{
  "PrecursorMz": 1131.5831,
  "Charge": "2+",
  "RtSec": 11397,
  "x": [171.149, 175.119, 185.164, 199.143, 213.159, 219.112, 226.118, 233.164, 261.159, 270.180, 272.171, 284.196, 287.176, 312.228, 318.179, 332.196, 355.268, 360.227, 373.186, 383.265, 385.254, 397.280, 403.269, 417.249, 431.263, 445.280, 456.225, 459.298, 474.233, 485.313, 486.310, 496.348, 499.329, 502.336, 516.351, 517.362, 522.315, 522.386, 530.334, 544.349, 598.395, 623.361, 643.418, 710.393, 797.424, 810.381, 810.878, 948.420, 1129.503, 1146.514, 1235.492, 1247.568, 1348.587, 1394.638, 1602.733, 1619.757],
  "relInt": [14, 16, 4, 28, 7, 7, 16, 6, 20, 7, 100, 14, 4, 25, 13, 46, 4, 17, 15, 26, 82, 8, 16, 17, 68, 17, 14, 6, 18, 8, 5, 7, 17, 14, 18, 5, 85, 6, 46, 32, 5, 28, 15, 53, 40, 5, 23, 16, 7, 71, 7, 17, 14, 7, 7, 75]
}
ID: VVLFALPGAFTPTC[+47.9847]SSTHLPR
Conf.: highly likely
Modified residues: trioxidation on C14
Molecular formula: C102H160N26O30S
Calculated mass: 2261.1514 Da
Error: +0.1 ppm
Matched intensity: 79%
Measured neutral mass: 2261.152 Da
Marked peaks: y1 at 175.119, y2 at 272.171, y3 at 385.254, y4 at 522.315, y5 at 623.361, y6 at 710.393, y7 at 797.424, y8 at 948.420, y10 at 1146.514, y11 at 1247.568, y12 at 1394.638, y15 at 1619.757, y15++ at 810.381, b2 at 199.143, b3 at 312.228, b4 at 459.298, b5 at 530.334, b6 at 643.418, y10-NH3 at 1129.503, y15-NH3 at 1602.733, a2 at 171.149, a5 at 502.336, internal VL-CO at 185.164, internal VL at 213.159, internal FA at 219.112, internal PGA at 226.118, internal LF-CO at 233.164, internal LF at 261.159, internal LFA at 332.196, internal VLF at 360.227, internal PGAF at 373.186, internal VLFA at 431.263, internal LFAL at 445.280, internal PGAFT at 474.233

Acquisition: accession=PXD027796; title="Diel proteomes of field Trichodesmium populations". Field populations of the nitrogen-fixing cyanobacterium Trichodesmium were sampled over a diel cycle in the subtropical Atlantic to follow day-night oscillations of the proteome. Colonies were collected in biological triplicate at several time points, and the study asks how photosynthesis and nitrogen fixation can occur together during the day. Experimental condition: organism: Trichodesmium; material: colonies of mixed morphology; setting: open ocean surface, subtropical Atlantic; extract: SDS protein extract, tryptic digest. Enzyme used for proteolysis: trypsin. Mass spectrometer: Q Exactive HF.